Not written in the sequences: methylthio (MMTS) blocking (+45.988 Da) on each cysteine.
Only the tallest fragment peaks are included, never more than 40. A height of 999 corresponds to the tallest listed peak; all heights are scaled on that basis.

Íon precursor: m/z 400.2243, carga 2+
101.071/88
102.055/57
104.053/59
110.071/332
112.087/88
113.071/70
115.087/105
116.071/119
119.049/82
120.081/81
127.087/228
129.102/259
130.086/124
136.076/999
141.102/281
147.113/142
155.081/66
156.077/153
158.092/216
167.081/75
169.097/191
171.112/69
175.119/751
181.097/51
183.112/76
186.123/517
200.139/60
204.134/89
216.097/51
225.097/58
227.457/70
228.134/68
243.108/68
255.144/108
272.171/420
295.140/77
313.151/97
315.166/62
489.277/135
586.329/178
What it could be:
1. NVPTNVR (0.95)
PTMs: none | Elemental formula: C33H58N12O11 | Calculated monoisotopic mass: 798.4348 Da | Share of listed intensity explained: 31% | Bonds covered: 3 of 6
Peak identities:
- 112.087: immonium R-NH3
- 158.092: y1-NH3
- 175.119: y1
- 186.123: a2
- 295.140: int PTN-H2O
- 313.151: int PTN
- 315.166: int TNV
- 489.277: y4
- 586.329: y5

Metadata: Sample source (organism): Homo sapiens. The sample: strain: HEK293T; material: whole-cell lysate; extract: none (whole-cell digest); pool: Control-PEROXO and HA-PEROXO cells combined, high pH fractionated. The proteins underwent trypsin digestion. Acquired on Q Exactive HF-X.